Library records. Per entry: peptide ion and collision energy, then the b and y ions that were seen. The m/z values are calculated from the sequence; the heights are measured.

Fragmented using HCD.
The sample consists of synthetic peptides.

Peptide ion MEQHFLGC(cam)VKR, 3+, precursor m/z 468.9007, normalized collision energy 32
175.119|41 y1
201.645|2 y3^2
261.090|18 b2
263.608|2 b4^2
281.660|8 y4^2
303.214|17 y2
310.171|15 y5^2
337.142|3 b5^2
366.713|14 y6^2
389.149|5 b3
402.282|22 y3
422.195|1 b7^2
440.247|22 y7^2
508.777|71 y8^2
526.208|15 b4
562.313|18 y4
572.806|9 y9^2
619.334|100 y5
637.327|34 y10^2
673.276|8 b5
732.419|57 y6
786.360|1 b6
843.382|2 b7
879.487|49 y7
1003.412|1 b8
1016.546|8 y8

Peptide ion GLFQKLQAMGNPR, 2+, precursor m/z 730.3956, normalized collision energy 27
175.119|32 y1
272.172|34 y2
318.181|17 b3
443.236|36 y4
446.240|25 b4
507.779|21 y9^2
571.809|22 y10^2
574.277|32 y5
645.343|96 y11^2
687.419|28 b6
701.885|25 y12^2
773.372|76 y7
815.477|17 b7
886.456|100 y8
1014.551|49 y9
1142.610|27 y10
1285.672|19 b12

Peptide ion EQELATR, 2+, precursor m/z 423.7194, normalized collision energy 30
175.119|30 y1
258.108|8 b2
276.167|39 y2
347.204|87 y3
460.288|58 y4
589.330|100 y5
717.389|3 y6

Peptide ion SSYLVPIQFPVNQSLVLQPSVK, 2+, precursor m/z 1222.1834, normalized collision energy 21
147.113|1 y1
246.181|1 y2
333.213|1 y3
338.135|2 b3
430.266|68 y4
451.219|15 b4
550.287|33 b5
558.325|17 y5
647.340|4 b6
671.409|16 y6
760.424|12 b7
770.477|7 y7
842.475|2 y15^2
883.561|2 y8
888.483|17 b8
947.543|100 y17^2
970.593|5 y9
1035.551|34 b9
1098.652|3 y10
1212.695|5 y11
1231.672|3 b11
1311.763|1 y12
1345.715|1 b12
1408.816|49 y13
1473.774|2 b13
1555.884|20 y14
1673.890|1 b15
1683.943|8 y15
1772.958|2 b16
1797.027|1 y16
1886.042|2 b17
1894.080|20 y17

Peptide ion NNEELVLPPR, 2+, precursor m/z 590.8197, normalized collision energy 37
175.119|30 y1
229.093|36 b2
272.172|13 y2
358.136|18 b3
369.224|100 y3
482.309|61 y4
487.178|12 b4
581.377|64 y5
600.262|5 b5
694.461|53 y6
823.504|47 y7
952.546|29 y8

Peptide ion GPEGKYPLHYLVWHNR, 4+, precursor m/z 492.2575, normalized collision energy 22
155.081|26 b2
213.614|15 y3^2
284.124|14 b3
289.162|16 y2
306.654|8 y4^2
365.182|15 b7^2
375.530|33 y8^3
412.730|6 y6^2
421.724|14 b8^2
426.221|33 y3
490.253|32 b9^2
494.262|48 y7^2
499.930|18 y11^3
559.956|5 b14^3
561.635|78 y13^3
562.791|57 y8^2
571.785|6 b10^2
604.650|100 y14^3
612.300|19 y4
628.327|24 b11^2
667.859|19 y10^2
677.861|33 b12^2
711.369|6 y5
749.391|17 y11^2
770.901|6 b13^2
842.441|8 b8

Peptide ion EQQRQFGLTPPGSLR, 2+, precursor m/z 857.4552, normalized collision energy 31
175.119|58 y1
258.108|12 b2
288.203|5 y2
386.167|11 b3
432.257|4 y4
529.309|11 y5
542.268|23 b4
593.304|3 b10^2
626.362|100 y6
664.875|6 y12^2
670.327|7 b5
670.341|7 b12^2
727.410|24 y7
728.905|7 y13^2
792.934|81 y14^2
817.395|8 b6
897.515|30 y9
987.501|12 b8
1044.584|34 y10
1088.548|66 b9
1172.642|28 y11
1339.675|2 b12
1426.707|4 b13
1539.791|16 b14

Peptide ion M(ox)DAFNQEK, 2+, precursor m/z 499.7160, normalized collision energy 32
147.113|100 y1
263.070|57 b2
276.155|25 y2
334.107|26 b3
518.257|51 y4
665.325|59 y5
736.362|42 y6
851.389|35 y7